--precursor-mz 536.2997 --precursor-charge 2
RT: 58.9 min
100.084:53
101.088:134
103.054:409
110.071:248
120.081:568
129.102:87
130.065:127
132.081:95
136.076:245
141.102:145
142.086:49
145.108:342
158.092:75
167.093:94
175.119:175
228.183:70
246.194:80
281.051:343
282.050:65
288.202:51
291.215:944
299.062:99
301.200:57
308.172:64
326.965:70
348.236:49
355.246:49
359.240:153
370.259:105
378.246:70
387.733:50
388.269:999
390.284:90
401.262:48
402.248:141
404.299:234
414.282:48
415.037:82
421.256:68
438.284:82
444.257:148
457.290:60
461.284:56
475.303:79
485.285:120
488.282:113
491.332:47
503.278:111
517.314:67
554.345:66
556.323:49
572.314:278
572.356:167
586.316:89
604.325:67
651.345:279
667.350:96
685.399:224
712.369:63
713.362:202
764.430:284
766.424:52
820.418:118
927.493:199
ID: (+144.10)-YLYEIAR
Assignment confidence: very high, 99%
Molecular formula: C48[13C]3H78N11[15N]O13
Calculated mass: 1070.5882 Da
Mass error: -3.2 ppm
Intensity explained: 20%
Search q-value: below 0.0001
Neutral mass: 1070.585 Da
Interpreted peaks:
- 175.119: y1+
- 359.240: y3+
- 488.282: y4+
- 651.345: y5+
- 764.430: y6+
- 308.172: b1+
- 421.256: b2+
- 713.362: b4+
- 158.092: y1-NH3+
- 556.323: a3+
- 136.076: immonium Y
- 145.108: cleaved tag

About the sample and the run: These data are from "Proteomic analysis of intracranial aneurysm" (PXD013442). The sample under study is from Homo sapiens. Recorded for this sample: material: brain vessel tissue; groups in itraq mix: control and three intracranial aneurysm subgroups (pooled). Proteolytic enzyme: trypsin. Mass spectrometer: LTQ Orbitrap. Fragmentation method: HCD.